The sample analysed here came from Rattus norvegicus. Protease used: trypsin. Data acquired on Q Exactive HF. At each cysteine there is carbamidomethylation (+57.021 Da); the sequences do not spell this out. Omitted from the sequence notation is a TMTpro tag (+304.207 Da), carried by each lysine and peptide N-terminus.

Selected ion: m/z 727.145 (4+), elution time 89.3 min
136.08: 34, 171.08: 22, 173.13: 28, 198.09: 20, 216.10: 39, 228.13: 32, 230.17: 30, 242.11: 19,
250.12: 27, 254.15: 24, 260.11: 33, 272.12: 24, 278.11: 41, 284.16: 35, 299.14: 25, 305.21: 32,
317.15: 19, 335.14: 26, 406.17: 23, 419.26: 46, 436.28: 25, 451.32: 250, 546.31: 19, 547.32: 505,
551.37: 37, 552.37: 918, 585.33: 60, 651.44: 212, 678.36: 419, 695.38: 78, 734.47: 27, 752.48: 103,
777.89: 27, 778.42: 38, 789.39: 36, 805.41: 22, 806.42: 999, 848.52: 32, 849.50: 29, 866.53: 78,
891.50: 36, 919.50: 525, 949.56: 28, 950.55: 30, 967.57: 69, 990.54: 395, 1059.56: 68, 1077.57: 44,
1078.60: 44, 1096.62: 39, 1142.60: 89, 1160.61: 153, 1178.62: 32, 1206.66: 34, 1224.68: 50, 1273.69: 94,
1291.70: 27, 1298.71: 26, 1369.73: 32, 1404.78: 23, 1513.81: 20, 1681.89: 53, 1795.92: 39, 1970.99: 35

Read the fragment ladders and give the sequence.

The precursor m/z of 727.145 at charge 4+ translates to a neutral mass of 2904.551 Da.

Here is the y series, read from the C-terminus and starting from water plus a proton (19.018):
y1 451.32: +432.30 = K(+304.21)
y2 552.37: +101.05 = T
y3 651.44: +99.07 = V
y4 752.48: +101.04 = T
y5 866.53: +114.05 = N
y6 967.57: +101.04 = T
y7 1096.62: +129.05 = E
y? 1224.68: +128.06 = perhaps Q, or A + G (order unknown)
From the final y ion to the full peptide (MH+): 1680.88 = a gap, not read here

b ladder (N-terminus first), start = proton (1.007):
b1 419.26: +418.25 = N with the terminal +304.21
b2 547.32: +128.06 = Q
b3 678.36: +131.04 = M
b4 806.42: +128.06 = Q
b5 919.50: +113.08 = L/I
b6 990.54: +71.04 = A
b7 1077.57: +87.03 = S
b8 1178.62: +101.05 = T
b9 1291.70: +113.08 = L/I
b10 1404.78: +113.08 = L/I
b12 1681.89: +277.11 = perhaps N + Y (order unknown)

So far the sequence reads NQMQLASTLL{277.11}{128.06}ETNTVTK, with masses in place of the unread parts. I and L are not distinguished.

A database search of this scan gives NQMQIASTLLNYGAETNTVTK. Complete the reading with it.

- NY: calculated 277.106, observed 277.11
- GA: calculated 128.059, observed 128.06
Its calculated mass is 2904.551 Da, and the precursor gives 2904.551.

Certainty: confident
Interpreted peaks: 806.42 -> b4 | 552.37 -> y2 | 919.50 -> b5 | 547.32 -> b2 | 678.36 -> b3 | 990.54 -> b6 | 451.32 -> y1 | 651.44 -> y3 | 1160.61 -> b8-H2O | 752.48 -> y4 | 1273.69 -> b9-H2O | 866.53 -> y5 | 967.57 -> y6 | 1059.56 -> b7-H2O | 1681.89 -> b12 | 1224.68 -> y9 | 419.26 -> b1 | 1077.57 -> b7 | 1078.60 -> y7-H2O | 278.11 -> int(NY) | 216.10 -> int(TN) | 1096.62 -> y7 | 778.42 -> a4 | 789.39 -> b4-NH3 | 891.50 -> a5 | 136.08 -> immonium Y | 1206.66 -> y9-H2O | 260.11 -> int(QM) | 1178.62 -> b8 | 228.13 -> int(LN) | 305.21 -> intact tag | 1369.73 -> y10-H2O | 848.52 -> y5-H2O | 950.55 -> y6-NH3 | 849.50 -> y5-NH3 | 949.56 -> y6-H2O | 250.12 -> int(NY-CO) | 1291.70 -> b9 | 734.47 -> y4-H2O | 335.14 -> int(NYG) | 299.14 -> int(TNT-H2O) | 1404.78 -> b10 | 406.17 -> int(NYGA) | 198.09 -> int(TN-H2O) | 317.15 -> int(TNT)